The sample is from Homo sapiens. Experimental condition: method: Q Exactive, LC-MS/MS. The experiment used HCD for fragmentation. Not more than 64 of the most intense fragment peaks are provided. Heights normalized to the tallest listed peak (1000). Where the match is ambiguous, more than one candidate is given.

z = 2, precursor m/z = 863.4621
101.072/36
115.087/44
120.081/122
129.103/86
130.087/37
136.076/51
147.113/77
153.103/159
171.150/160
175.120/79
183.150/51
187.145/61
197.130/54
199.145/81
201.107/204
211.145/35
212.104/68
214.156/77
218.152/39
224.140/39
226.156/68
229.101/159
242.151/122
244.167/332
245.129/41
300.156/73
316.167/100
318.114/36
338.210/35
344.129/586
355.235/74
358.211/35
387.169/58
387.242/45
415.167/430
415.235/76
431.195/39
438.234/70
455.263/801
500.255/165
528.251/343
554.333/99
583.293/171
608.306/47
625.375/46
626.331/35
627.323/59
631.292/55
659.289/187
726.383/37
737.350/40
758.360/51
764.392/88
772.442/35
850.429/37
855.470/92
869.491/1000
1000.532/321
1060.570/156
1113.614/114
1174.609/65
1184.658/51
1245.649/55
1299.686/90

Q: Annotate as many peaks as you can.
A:
| m/z | ion |
|---|---|
| 120.081 | Imm-F |
| 129.103 | y1-H2O |
| 130.087 | y1-NH3 |
| 147.113 | y1 |
| 171.150 | a2 |
| 197.130 | internal-VP |
| 199.145 | b2 |
| 201.107 | internal-PM-CO |
| 212.104 | internal-PN |
| 226.156 | y2-H2O |
| 229.101 | internal-PM |
| 244.167 | y2 |
| 245.129 | internal-PF |
| 300.156 | internal-DAL |
| 316.167 | internal-PFA |
| 318.114 | internal-MDA |
| 344.129 | internal-PMD |
| 358.211 | y3 |
| 415.167 | internal-PMDA |
| 415.235 | internal-PFAV |
| 431.195 | internal-MDAL |
| 438.234 | y4-NH3 |
| 455.263 | y4 |
| 528.251 | internal-PMDAL |
| 554.333 | y5 |
| 625.375 | y6 |
| 626.331 | internal-PFAVPN |
| 659.289 | internal-PMDALM |
| 726.383 | b7 |
| 764.392 | y14²⁺ |
| 772.442 | y7 |
| 869.491 | y8 |
| 1000.532 | y9 |
| 1113.614 | y10 |
| 1184.658 | y11 |
| 1299.686 | y12 |

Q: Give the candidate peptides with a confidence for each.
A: VVPMDALMPFAVPNPK 0.99

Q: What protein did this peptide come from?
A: Fumarylacetoacetase (FAH, P16930), residues 263 to 278.

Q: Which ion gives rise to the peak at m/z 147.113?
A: Ion: y1. m/z: 147.113. Corresponds to the last residue (K), charge 1+.

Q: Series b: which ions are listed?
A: b2 and b7.